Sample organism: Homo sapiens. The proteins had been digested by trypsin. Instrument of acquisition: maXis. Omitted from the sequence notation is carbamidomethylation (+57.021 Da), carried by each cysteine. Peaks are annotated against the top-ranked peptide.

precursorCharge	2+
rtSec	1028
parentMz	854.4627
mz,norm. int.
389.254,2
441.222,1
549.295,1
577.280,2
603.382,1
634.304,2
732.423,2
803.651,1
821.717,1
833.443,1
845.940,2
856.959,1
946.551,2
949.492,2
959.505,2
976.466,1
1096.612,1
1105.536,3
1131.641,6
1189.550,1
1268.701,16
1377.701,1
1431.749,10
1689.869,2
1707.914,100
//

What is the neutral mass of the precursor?
Result 1706.911 Da; calc: (m/z − 1.00728) × 2.

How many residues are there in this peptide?
Number of residues: 15.

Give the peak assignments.
389.254 y4 | 603.382 y6 +TL | 732.423 y7 +E | 946.551 y9 +TL | 1131.641 y11 +GQ | 1268.701 y12 +H | 1431.749 y13 +Y | 577.280 b4 | 634.304 b5 +G | 1105.536 b9 | 1189.550 b10-NH3 | 845.940 p-NH3++ | 1707.914 p

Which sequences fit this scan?
YLYHGQTLETLGGKK [90%]

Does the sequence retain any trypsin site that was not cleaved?
The number of missed sites is 1: after K14.